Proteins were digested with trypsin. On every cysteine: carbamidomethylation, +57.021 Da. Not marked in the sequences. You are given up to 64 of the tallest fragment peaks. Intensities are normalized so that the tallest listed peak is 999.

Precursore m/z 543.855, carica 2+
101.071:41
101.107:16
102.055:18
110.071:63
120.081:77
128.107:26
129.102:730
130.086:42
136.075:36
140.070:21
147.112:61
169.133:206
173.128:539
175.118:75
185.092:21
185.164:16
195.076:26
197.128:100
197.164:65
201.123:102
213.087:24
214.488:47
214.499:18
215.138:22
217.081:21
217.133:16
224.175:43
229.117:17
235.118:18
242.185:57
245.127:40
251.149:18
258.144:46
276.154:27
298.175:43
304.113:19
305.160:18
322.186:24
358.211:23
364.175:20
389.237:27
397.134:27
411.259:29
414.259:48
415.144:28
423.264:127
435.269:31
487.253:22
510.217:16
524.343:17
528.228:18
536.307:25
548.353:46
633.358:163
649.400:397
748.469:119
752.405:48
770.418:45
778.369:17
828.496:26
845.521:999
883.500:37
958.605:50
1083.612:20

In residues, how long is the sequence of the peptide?
A total of 9 residues.

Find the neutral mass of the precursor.
Result 1085.695 Da; calc: (m/z − 1.00728) × 2.

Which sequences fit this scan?
KIPVTILFR [99%]

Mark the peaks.
845.521,y7
173.128,int(VT-CO)
649.400,y5
169.133,int(PV-CO)
423.264,y7++
748.469,y6
201.123,int(VT)
197.128,int(PV)
120.081,F immonium
175.118,y1
242.185,b2
958.605,y8
414.259,y7-H2O++
548.353,y4
298.175,int(PVT)
224.175,b2-H2O
435.269,y3
411.259,int(IPVT)
828.496,y7-NH3
322.186,y2
215.138,int(TI)
305.160,y2-NH3
524.343,int(PVTIL)
101.107,a1

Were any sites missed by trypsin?
After K1; 1 in total.

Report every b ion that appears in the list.
b2.

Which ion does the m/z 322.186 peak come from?
m/z 322.186: y2, the last 2 residues (FR), charge 1+.

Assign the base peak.
m/z 845.521 represents y7, namely the last 7 residues (PVTILFR), charge 1+.